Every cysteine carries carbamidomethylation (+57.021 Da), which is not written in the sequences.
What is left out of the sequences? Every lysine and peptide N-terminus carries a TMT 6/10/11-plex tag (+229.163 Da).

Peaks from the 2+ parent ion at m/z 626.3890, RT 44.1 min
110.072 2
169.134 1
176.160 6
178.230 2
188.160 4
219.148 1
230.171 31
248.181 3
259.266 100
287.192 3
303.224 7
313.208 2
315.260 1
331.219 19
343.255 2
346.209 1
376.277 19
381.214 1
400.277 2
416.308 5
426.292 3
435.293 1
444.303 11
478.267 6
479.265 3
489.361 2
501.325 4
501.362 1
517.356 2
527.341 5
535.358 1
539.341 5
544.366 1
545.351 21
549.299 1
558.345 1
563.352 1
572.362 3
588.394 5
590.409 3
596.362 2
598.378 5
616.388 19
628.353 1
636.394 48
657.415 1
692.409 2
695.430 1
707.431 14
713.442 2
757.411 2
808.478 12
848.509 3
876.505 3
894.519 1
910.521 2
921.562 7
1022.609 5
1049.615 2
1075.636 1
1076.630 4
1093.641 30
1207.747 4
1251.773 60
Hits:
#1 TITAPYK - secure
Mods: only the fixed ones; Chemical formula: C53[13C]8H100N10[15N]2O15; Theoretical neutral mass: 1250.7640 Da; Cleavages seen: 6 of 6; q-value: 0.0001; Protein: Uncharacterized acyl--CoA ligase YtcI (ytcI, C0SPB0); Location: 486-492
Annotation:
intact tag 230.171
a1+ 303.224
b1+ 331.219
y1+ 376.277
a2+ 416.308
b2-H2O+ 426.292
b2+ 444.303
a3+ 517.356
b3-H2O+ 527.341
y2+ 539.341
b3+ 545.351
a4+ 588.394
b4-H2O+ 598.378
b4+ 616.388
y3+ 636.394
b5-H2O+ 695.430
y4+ 707.431
b5+ 713.442
y5+ 808.478
a6+ 848.509
b6+ 876.505
y6+ 921.562
precursor+ 1251.773

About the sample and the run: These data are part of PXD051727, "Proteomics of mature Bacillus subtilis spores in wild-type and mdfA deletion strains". The biological material was derived from Bacillus subtilis PY79. Recorded for this sample: strain: PY79; material: mature spores; extract: high pH reversed-phase peptide fraction; fraction: 6. Enzyme used for proteolysis: trypsin. Run on Orbitrap Fusion.